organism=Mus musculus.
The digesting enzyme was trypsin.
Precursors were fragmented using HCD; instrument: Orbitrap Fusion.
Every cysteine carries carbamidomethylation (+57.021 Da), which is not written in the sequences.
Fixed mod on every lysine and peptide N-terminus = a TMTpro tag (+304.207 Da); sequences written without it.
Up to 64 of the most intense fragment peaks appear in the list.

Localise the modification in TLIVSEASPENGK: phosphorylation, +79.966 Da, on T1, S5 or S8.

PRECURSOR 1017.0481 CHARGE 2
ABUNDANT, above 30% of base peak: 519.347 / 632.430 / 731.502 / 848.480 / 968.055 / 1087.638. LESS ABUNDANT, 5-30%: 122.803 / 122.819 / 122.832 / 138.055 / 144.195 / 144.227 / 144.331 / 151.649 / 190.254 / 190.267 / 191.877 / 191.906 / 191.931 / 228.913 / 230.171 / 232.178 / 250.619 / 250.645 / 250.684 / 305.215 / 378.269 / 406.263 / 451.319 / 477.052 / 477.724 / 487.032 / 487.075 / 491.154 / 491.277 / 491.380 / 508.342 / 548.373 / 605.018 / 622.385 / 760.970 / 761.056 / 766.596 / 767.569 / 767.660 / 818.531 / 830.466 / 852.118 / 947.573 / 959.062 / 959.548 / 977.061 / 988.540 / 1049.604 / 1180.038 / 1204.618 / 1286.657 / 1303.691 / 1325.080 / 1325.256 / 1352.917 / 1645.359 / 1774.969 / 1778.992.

S8 fits b5 at 818.531 and b6 at 947.573; the alternative, S5, fails to. Placement on S8 fits b2 at 519.347, b3 at 632.430 and b4 at 731.502; placement on T1 does not. TLIVSEAS(+79.97)PENGK, modified at S8.

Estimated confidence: confident
Fragment annotation:
- y1, 451.319
- y2, 508.342
- y3, 622.385
- y5, 848.480
- b1, 406.263
- b2, 519.347
- b3, 632.430
- b4, 731.502
- b5, 818.531
- b6, 947.573
- y5-H2O, 830.466
- y7-H3PO4, 988.540
- y9-H3PO4, 1204.618
- y10-H3PO4, 1303.691
- b8-H3PO4, 1087.638
- a1, 378.269
- precursor-H3PO4++, 968.055
- tag ion, 305.215